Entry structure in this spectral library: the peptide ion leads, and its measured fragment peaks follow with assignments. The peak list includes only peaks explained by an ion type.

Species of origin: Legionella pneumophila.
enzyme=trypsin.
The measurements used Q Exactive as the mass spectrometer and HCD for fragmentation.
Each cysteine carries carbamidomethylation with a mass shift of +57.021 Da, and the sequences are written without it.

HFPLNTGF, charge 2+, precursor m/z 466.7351
120.081 1000 (imm. F)
166.086 799 (y1)
285.135 575 (b2)
495.272 359 (b4)
223.108 327 (y2)
110.072 238 (imm. H)
346.679 235 (b6-H2O++)
257.140 213 (a2)
609.315 204 (b5)
198.087 163 (int NT-H2O)
325.187 132 (int PLN)
159.077 115 (int TG)
382.187 64 (b3)
211.144 64 (int PL)
767.383 62 (b7)
749.373 47 (b7-H2O)
183.149 44 (int PL-CO)
324.156 38 (y3)
426.235 38 (int PLNT)
483.256 37 (int PLNTG)
131.082 35 (int TG-CO)
710.362 34 (b6)
581.318 34 (a5)
216.098 33 (int NT)
750.354 30 (b7-NH3)
Confidence: secure, 98%

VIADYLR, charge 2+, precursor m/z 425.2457
637.331 1000 (y5)
185.165 775 (a2)
451.267 297 (y3)
213.160 155 (b2)
750.415 152 (y6)
175.119 133 (y1)
566.294 117 (y4)
136.076 68 (imm. Y)
350.135 61 (int ADY)
249.160 30 (int YL-CO)
271.177 30 (y2-NH3)
158.093 24 (y1-NH3)
157.134 22 (int IA-CO)
620.305 22 (y5-NH3)
434.239 16 (y3-NH3)
288.203 16 (y2)
277.155 13 (int YL)
185.129 11 (int IA)
Confidence: secure, 99%